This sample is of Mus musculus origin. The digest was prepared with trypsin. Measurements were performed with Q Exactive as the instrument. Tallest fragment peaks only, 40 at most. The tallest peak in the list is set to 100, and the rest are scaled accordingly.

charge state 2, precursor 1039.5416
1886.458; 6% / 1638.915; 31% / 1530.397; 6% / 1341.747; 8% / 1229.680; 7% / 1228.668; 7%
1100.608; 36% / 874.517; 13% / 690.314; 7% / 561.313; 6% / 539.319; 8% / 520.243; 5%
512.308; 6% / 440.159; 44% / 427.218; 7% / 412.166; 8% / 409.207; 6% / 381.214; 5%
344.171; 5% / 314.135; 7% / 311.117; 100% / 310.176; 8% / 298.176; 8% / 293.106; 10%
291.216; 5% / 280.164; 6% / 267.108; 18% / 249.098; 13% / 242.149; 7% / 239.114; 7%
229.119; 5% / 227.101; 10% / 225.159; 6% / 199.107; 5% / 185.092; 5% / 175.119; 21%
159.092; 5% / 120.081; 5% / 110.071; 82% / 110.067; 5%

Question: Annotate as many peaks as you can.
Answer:
110.071,immonium H
159.092,immonium W
175.119,y1
185.092,internal PS
199.107,internal EP-CO
227.101,internal EP
239.114,internal HE-CO
242.149,internal LQ
249.098,internal HE-H2O
267.108,internal HE
280.164,internal PSL-H2O
293.106,b2-H2O
298.176,internal PSL
311.117,b2
314.135,internal EPS
344.171,y2-NH3
412.166,a3
427.218,internal EPSL
440.159,b3
539.319,internal PSLLQ
561.313,y4
874.517,y7
1100.608,y9
1228.668,y10
1229.680,y10 M+1
1341.747,y11
1638.915,y14

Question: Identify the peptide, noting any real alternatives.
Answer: (ac)-MHEPSLLQPESLLVTWR
Estimated confidence: 99%

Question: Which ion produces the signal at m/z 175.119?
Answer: m/z 175.119: y1, the last residue (R), charge 1+.